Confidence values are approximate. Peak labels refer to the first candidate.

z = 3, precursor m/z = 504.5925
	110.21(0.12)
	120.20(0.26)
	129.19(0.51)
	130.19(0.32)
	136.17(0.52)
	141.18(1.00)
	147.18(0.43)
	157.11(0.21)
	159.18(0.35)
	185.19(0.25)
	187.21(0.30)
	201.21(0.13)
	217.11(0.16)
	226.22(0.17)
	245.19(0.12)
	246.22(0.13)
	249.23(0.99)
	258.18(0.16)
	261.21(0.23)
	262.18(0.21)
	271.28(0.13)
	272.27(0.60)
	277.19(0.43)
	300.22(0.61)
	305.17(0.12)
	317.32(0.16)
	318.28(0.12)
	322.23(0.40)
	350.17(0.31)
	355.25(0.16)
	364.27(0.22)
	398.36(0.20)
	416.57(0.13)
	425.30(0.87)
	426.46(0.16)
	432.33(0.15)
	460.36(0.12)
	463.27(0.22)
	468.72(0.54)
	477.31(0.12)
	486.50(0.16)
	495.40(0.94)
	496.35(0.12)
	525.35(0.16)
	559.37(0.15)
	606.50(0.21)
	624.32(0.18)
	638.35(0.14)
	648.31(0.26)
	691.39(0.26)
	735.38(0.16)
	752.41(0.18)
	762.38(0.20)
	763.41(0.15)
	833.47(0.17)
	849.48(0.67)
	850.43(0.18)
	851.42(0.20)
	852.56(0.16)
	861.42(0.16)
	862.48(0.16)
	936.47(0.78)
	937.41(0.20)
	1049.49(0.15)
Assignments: H immonium (110.21); y1-H2O (129.19); Y immonium (136.17); y1 (147.18); W immonium (159.18); y2 (261.21); a2 (272.27); b2 (300.22); y3 (398.36); y7^2 (425.30); b3 (463.27); y8^2 (468.72); y4-H2O (477.31); y4 (495.40); y4 isotope (496.35); y9^2 (525.35); y5 (624.32); y6-NH3 (735.38); y6 (752.41); y7 (849.48); y7 isotope (850.43); y8 (936.47); y8 isotope (937.41); y9 (1049.49)
Potential peptides:
1. IWYISPQEPHNK [0.99]
Theoretical neutral mass: 1510.7569 Da; Bonds covered: 10 of 11; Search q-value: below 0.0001; Observed mass: 1510.756 Da; Order taken from the database: I1-W2

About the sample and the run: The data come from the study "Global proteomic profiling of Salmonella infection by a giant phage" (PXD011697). Conditions of this sample: organism: Salmonella enterica serovar Typhimurium; material: cells; medium: M9CA medium with glucose. Proteins were subjected to digestion with trypsin. The mass spectrometer was Orbitrap Fusion Lumos. Fragment tolerance: 0.5 m/z.